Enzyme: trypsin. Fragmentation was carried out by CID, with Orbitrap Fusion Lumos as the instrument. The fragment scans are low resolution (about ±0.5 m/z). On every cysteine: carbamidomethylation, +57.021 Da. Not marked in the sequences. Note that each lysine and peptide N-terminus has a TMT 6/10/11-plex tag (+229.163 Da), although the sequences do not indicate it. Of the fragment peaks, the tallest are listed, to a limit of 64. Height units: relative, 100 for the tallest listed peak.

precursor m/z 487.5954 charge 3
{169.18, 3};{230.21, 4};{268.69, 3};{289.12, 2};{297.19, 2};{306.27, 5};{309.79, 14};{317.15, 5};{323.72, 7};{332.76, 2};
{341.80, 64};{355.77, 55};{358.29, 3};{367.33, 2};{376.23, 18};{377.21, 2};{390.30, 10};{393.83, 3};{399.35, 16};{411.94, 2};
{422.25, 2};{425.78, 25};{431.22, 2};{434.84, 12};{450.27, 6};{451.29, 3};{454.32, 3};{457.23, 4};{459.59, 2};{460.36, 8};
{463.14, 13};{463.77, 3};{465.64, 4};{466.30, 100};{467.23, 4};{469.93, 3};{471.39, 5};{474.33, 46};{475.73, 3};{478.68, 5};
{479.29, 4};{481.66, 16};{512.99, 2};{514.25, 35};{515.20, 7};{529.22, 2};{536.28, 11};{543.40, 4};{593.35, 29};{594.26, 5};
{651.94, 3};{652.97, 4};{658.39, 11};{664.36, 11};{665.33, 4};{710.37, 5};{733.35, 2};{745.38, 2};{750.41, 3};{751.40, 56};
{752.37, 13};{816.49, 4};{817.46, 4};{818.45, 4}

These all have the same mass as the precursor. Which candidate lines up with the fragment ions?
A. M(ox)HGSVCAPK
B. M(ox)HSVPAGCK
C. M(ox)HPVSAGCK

C, peptide M(ox)HPVSAGCK. Compare the matched b and y ions: 7 for A, 15 for B and 18 for C.

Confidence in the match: 0.99
Annotated peaks:
332.76,y4²⁺
355.77,b4²⁺
358.29,y1-H2O
376.23,y1
390.30,b5-H2O²⁺
399.35,b5²⁺
425.78,y6²⁺ or b6-H2O²⁺
434.84,b6²⁺
463.14,b7²⁺
474.33,y7²⁺
481.66,p-H2O³⁺
514.25,b2
515.20,b2 13C
536.28,y2
593.35,y3
594.26,y3 13C
664.36,y4
665.33,y4 13C
710.37,b4
751.40,y5
752.37,y5 13C